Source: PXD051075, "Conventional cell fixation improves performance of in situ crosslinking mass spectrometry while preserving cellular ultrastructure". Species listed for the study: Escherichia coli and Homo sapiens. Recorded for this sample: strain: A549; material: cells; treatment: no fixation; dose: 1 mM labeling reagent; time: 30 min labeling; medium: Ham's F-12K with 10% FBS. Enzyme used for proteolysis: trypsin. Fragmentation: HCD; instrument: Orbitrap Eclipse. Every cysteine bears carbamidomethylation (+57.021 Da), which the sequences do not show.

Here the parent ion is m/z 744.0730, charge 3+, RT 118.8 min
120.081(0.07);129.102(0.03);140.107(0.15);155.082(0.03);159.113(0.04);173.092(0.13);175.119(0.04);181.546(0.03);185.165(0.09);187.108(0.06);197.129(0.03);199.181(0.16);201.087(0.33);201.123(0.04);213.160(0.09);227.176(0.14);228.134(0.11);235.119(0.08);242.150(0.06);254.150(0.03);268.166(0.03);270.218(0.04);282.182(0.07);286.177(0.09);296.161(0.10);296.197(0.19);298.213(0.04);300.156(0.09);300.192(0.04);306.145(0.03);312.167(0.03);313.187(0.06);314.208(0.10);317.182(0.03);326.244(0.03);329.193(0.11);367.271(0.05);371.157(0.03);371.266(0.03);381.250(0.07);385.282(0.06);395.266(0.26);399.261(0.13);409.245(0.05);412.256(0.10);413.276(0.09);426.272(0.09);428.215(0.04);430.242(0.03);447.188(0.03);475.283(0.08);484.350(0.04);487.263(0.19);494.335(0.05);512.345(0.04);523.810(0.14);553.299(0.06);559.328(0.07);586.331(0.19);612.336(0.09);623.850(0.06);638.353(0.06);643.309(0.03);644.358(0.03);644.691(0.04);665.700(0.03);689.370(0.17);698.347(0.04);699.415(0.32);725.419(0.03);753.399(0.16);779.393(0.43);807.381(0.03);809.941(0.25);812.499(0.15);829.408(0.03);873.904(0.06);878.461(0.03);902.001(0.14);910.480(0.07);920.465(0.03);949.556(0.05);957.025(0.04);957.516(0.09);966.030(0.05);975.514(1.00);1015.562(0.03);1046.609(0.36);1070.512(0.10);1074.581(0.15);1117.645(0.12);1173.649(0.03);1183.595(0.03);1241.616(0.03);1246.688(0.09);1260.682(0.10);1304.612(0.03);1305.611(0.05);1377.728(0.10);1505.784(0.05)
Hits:
  AEVQK(prop)LQMEAPHIIVGTPGR [90%]
Formula: C98H164N28O29S; Monoisotopic mass: 2229.1940 Da; Precursor mass error: +1.4 ppm; Explained intensity: 53%; Bonds covered: 17 of 19; Species: Homo sapiens; Observed mass: 2229.197 Da
Fragment annotation: y10 = 1046.609; b2 = 201.087; y7 = 699.415; y15++ = 809.941; y6 = 586.331; y5 = 487.263; y13++ = 689.370; y14++ = 753.399; int II-CO = 199.181; y8 = 812.499; int II = 227.176; y10++ = 523.810; y16++ = 902.001; a2 = 173.092; y11 = 1117.645; int VQ = 228.134; y3 = 329.193; int VQK(prop) = 412.256; y13 = 1377.728; b5 = 612.336; int IV = 213.160; b3 = 300.156; int QK(prop)L = 426.272; int IV-CO = 185.165; y17-NH3++ = 957.516; y12 = 1246.688; int PH = 235.119; y9++ = 475.283; y11++ = 559.328; int QK(prop) = 313.187; int LQ = 242.150; y12++ = 623.850; y9 = 949.556; y17++ = 966.030; y14 = 1505.784; int K(prop)L = 298.213; int K(prop)L-CO = 270.218; b4 = 428.215; y1 = 175.119; y17+++ M+1 = 644.691; y17-H2O++ = 957.025; b6 = 725.419; y3-NH3 = 312.167; y18++ = 1015.562; int IIV = 326.244; y4 = 430.242; int PG = 155.082; y17+++ = 644.358